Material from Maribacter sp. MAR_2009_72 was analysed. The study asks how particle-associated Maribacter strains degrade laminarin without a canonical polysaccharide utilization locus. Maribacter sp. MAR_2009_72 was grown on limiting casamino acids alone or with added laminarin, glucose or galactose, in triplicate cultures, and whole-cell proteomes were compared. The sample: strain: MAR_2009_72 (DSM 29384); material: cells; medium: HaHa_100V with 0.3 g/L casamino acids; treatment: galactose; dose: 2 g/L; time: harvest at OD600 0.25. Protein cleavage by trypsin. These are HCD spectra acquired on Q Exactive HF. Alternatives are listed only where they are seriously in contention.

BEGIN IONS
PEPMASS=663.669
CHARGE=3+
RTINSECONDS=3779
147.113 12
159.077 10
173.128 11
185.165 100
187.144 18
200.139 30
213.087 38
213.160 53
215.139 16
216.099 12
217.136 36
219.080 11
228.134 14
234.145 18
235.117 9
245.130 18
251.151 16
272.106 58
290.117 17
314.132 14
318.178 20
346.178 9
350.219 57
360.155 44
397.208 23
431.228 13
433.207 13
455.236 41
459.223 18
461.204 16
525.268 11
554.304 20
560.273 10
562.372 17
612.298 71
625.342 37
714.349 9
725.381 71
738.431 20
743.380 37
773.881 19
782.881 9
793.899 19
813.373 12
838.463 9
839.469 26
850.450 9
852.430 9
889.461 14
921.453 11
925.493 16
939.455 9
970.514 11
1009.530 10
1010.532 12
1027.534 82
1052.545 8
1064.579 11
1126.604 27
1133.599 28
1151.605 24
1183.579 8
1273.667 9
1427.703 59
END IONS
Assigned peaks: 147.113 [y1 +K]; 318.178 [y3 +NG]; 455.236 [y4 +H]; 554.304 [y5 +V]; 625.342 [y6 +A]; 738.431 [y7 +I]; 839.469 [y8 +T]; 970.514 [y9 +M]; 1027.534 [y10 +G]; 1126.604 [y11 +V]; 1273.667 [y12 +F]; 743.380 [y14 2+ +PD]; 793.899 [y15 2+ +T]; 850.450 [y16 2+ +I]; 159.077 [b2 +AS]; 290.117 [b3 +M]; 1009.530 [y10-H2O]; 272.106 [b3-H2O]; 314.132 [internal TPD]; 346.178 [internal MIT]; 360.155 [internal PDF]; 459.223 [internal PDFV]; 461.204 [internal TPDF]; 1010.532 [y10-H2O isotope]
Suggested sequence: ASMITPDFVGMTIAVHNGK, 99%
PTMs: none; Elemental formula: C87H141N23O26S2; Calculated monoisotopic mass: 1987.9860 Da; Matched intensity: 38%; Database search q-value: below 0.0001; Order not fixed by the main ion series: A1-S2, P6-D7, N17-G18